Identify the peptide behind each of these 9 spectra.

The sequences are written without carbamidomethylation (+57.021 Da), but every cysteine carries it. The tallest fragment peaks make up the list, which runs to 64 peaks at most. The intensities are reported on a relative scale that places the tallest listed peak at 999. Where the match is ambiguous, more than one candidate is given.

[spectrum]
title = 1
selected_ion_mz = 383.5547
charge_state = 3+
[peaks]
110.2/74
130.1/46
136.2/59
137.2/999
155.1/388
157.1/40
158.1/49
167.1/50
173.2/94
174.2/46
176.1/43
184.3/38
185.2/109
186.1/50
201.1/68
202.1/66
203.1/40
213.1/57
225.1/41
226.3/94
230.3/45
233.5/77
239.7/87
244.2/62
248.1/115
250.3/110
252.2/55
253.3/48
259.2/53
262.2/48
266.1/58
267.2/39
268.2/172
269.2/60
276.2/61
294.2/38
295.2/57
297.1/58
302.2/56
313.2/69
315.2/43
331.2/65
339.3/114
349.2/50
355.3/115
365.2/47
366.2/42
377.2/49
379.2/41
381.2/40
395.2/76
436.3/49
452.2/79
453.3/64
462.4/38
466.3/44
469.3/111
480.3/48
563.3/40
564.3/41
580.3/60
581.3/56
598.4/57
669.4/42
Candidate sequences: {"LK[Label:13C(6)15N(2)]ETAENSLK[Label:13C(6)15N(2)]": "99%"}
Labelled peaks: y1 155.1, y2 268.2, y3 355.3, y4 469.3, y5 598.4, y6 669.4, b2 250.3, b3 379.2, b4 480.3, y1-18 137.2

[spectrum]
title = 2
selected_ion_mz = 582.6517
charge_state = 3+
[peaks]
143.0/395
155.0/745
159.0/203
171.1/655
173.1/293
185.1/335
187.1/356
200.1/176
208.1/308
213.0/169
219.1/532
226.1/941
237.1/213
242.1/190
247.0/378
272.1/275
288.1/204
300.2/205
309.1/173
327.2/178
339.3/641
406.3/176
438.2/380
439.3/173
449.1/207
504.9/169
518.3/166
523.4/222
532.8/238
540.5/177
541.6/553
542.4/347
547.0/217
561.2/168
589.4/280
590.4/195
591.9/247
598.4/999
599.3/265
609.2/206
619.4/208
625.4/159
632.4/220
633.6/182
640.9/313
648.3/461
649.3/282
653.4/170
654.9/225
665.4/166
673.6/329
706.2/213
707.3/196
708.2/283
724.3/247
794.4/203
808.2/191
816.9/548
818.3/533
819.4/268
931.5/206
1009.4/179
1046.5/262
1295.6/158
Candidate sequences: {"LGETYK[Label:13C(6)15N(2)]DHENIVIAK[Label:13C(6)15N(2)]": "99%"}
Labelled peaks: y1 155.0, y2 226.1, y3 339.3, y4 438.2, y6 665.4, y7 794.4, y8 931.5, y9 1046.5, y10^2 591.9, y11^2 673.6, y12^2 724.3, y14^2 816.9, b2 171.1, b3 300.2, b9^2 541.6, b10^2 598.4, b11^2 654.9, y2-18 208.1, b10-18^2 589.4, a2 143.0, a3 272.1

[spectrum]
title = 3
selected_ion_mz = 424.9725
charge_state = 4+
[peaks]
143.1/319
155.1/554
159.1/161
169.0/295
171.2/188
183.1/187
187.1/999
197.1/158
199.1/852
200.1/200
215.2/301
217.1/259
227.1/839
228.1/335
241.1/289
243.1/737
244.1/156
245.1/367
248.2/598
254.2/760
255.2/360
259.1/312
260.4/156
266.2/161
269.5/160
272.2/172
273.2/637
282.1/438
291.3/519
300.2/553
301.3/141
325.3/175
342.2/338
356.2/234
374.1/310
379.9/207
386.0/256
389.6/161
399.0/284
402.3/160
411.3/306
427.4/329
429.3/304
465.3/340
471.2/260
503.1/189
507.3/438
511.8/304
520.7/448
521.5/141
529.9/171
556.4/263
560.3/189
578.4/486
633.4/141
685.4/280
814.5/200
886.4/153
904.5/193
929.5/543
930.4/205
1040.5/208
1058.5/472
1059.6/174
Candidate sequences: {"EGLELPEDEEEK[Label:13C(6)15N(2)]K[Label:13C(6)15N(2)]K[Label:13C(6)15N(2)]": "99%"}
Labelled peaks: y1 155.1, y2 291.3, y3 427.4, y4 556.4, y5 685.4, y6 814.5, y7 929.5, y7^2 465.3, y8 1058.5, y8^2 529.9, y9^2 578.4, y9^3 386.0, b2 187.1, b3 300.2, b4 429.3, y2-18 273.2, y8-18 1040.5, b2-18 169.0, b3-18 282.1, a2 159.1, a3 272.2, y7 isotope 930.4, y8 isotope 1059.6

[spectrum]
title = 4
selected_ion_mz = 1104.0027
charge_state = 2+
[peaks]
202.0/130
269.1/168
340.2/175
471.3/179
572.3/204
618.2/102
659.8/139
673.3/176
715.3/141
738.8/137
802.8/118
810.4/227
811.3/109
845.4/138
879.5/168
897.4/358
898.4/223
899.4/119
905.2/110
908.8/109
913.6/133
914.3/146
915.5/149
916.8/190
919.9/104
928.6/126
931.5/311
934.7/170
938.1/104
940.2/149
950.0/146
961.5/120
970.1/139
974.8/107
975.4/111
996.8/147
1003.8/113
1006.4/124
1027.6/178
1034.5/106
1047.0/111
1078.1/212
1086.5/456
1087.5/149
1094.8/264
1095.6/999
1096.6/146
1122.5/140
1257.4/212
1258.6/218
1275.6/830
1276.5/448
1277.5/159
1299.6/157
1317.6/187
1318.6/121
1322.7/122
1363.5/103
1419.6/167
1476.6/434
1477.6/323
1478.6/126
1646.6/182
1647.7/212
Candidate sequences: {"NSGSSQGLGGSPGSHSHTTMANK[Label:13C(6)15N(2)]": "99%"}
Labelled peaks: y2 269.1, y3 340.2, y4 471.3, y5 572.3, y6 673.3, y7 810.4, y8 897.4, y9 1034.5, y12 1275.6, y14 1419.6, y15 1476.6, y15^2 738.8, y17 1646.6, y19^2 931.5, y22^2 1047.0, b2 202.0, b7 618.2, b10 845.4, b13 1086.5, b21^2 970.1, b11-18 914.3, precursor-18^2 1094.8, y7 isotope 811.3, y8 isotope 898.4, b13 isotope 1087.5, y12 isotope 1276.5, y15 isotope 1477.6, y17 isotope 1647.7

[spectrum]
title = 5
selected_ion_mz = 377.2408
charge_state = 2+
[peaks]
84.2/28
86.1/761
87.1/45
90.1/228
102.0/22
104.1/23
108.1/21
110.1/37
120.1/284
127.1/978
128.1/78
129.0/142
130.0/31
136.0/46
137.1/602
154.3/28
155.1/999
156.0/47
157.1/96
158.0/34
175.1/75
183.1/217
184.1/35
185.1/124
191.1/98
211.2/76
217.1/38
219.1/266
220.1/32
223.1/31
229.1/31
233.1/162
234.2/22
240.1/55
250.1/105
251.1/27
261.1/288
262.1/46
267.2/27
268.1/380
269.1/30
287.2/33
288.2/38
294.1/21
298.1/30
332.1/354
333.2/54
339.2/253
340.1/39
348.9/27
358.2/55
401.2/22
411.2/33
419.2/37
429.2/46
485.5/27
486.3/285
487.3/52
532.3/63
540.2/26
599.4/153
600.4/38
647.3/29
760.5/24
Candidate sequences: {"AFLPGLK[Label:13C(6)15N(2)]": "90%"}
Labelled peaks: y1 155.1, y2 268.1, b2 219.1, b3 332.1, b4 429.2, b5 486.3, b6 599.4, y1-18 137.1, y2-18 250.1, b4-18 411.2, a2 191.1, a4 401.2, immonium L/I 86.1, immonium F 120.1, b5 isotope 487.3, b6 isotope 600.4

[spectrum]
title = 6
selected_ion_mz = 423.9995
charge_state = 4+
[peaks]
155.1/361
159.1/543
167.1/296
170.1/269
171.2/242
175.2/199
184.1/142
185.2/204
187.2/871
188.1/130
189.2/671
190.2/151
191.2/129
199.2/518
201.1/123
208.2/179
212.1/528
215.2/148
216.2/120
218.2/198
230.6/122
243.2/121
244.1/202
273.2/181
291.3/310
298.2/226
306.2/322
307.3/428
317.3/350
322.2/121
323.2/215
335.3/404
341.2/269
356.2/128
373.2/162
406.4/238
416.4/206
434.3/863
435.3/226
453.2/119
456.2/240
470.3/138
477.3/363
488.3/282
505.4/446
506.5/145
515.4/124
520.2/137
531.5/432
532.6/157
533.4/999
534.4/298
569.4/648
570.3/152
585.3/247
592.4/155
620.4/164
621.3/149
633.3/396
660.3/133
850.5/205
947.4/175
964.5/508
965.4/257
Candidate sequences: {"K[Label:13C(6)15N(2)]VVVVVPNEEDWK[Label:13C(6)15N(2)]K[Label:13C(6)15N(2)]": "99%"}
Labelled peaks: y1 155.1, y2 291.3, y3 477.3, y4 592.4, y6 850.5, y7 964.5, y8^2 531.5, b3 335.3, b4 434.3, b5 533.4, y2-18 273.2, y7-17 947.4, b5-18 515.4, a2 208.2, a3 307.3, a4 406.4, immonium W 159.1, b4 isotope 435.3, b5 isotope 534.4, y7 isotope 965.4

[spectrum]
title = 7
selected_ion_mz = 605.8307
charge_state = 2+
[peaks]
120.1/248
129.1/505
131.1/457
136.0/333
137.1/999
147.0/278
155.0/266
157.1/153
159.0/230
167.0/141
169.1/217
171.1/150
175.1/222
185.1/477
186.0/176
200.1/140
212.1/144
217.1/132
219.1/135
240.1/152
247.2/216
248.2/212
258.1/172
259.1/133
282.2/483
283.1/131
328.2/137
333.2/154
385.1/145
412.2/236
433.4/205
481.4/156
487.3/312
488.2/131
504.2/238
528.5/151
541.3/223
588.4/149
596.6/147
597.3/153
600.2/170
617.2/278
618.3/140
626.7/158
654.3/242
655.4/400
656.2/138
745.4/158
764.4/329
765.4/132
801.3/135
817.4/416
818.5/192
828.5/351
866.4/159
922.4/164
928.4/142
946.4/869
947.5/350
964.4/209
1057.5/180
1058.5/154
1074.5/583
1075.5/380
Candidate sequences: {"K[Label:13C(6)15N(2)]QEYLEVQR[Label:13C(6)15N(4)]": "99%"}
Labelled peaks: y1 185.1, y3 412.2, y4 541.3, y5 654.3, y6 817.4, y7 946.4, y8 1074.5, y8-17 1057.5, b2-18 247.2, immonium Y 136.0, y6 isotope 818.5, y7 isotope 947.5, y8-17 isotope 1058.5, y8 isotope 1075.5

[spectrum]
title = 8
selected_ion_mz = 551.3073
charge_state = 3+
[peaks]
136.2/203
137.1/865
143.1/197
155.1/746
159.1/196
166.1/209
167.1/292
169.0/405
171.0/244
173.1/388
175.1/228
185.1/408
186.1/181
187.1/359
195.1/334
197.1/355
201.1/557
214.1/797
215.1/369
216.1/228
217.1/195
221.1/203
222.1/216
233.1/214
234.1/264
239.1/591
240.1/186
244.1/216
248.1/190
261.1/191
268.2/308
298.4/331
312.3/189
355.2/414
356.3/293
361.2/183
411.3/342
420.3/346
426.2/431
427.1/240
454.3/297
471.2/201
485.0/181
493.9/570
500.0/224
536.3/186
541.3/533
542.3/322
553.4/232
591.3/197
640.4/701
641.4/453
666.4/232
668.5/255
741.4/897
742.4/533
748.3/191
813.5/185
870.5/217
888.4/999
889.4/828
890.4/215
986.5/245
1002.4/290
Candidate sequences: {"THFTHSQFIVVSLK[Label:13C(6)15N(2)]": "99%"}
Labelled peaks: y1 155.1, y2 268.2, y3 355.2, y4 454.3, y5 553.4, y6 666.4, y7 813.5, y8^2 471.2, b2 239.1, b4^2 244.1, b7^2 420.3, b8 986.5, b8^2 493.9, b13^3 500.0, y1-18 137.1, y5-17 536.3, b2-18 221.1

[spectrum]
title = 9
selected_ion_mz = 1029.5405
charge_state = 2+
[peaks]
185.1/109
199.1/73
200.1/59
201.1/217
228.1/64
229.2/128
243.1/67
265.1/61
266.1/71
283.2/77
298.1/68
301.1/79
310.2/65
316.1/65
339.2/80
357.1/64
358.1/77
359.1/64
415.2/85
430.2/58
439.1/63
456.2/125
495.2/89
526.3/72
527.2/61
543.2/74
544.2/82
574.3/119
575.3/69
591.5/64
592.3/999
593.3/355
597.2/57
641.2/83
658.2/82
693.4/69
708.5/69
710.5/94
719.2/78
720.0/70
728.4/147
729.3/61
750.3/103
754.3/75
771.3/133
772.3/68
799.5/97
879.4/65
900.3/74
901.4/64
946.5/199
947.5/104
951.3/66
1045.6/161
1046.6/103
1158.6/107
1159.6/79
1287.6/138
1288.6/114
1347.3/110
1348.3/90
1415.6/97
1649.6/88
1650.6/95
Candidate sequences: {"DLEGENIEIVFAK[Label:13C(6)15N(2)]PPDQK[Label:13C(6)15N(2)]": "99%"}
Labelled peaks: y2 283.2, y4 495.2, y5 592.3, y6 728.4, y7 799.5, y8 946.5, y9 1045.6, y10 1158.6, y11 1287.6, b2 229.2, b3 358.1, b4 415.2, b5 544.2, b6 658.2, b7 771.3, b8 900.3, y2-18 265.1, y2-17 266.1, y5-18 574.3, b5-18 526.3, b6-17 641.2, b7-17 754.3, a2 201.1, y5 isotope 593.3, y6 isotope 729.3, b7 isotope 772.3, y8 isotope 947.5, y9 isotope 1046.6, y10 isotope 1159.6, y11 isotope 1288.6

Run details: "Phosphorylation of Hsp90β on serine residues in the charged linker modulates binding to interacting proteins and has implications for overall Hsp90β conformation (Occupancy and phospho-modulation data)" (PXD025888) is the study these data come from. Material from Homo sapiens was analysed. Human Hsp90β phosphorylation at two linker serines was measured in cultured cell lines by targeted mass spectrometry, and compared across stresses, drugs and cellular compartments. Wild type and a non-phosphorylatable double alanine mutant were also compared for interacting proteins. The instrument in this experiment was Orbitrap Fusion. MS2 resolution: low (0.5 m/z tolerance).